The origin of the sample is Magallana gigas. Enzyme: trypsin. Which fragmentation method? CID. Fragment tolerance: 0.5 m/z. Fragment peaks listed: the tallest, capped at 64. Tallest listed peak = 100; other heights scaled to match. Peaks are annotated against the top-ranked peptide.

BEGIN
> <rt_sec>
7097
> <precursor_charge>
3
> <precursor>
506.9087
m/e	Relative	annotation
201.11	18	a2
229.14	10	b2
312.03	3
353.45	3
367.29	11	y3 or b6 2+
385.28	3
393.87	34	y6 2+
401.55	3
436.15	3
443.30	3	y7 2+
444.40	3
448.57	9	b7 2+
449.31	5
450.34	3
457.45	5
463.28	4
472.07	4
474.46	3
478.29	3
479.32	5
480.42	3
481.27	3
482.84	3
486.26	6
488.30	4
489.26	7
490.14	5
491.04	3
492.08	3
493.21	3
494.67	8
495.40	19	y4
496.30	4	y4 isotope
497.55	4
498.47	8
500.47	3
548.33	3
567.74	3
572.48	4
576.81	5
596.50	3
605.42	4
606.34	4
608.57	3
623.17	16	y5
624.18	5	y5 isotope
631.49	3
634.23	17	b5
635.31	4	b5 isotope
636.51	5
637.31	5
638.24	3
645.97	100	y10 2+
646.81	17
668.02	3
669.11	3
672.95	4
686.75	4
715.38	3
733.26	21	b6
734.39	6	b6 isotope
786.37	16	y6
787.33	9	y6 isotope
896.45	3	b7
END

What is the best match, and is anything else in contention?
DIFEEVYQQGYK, probability 99%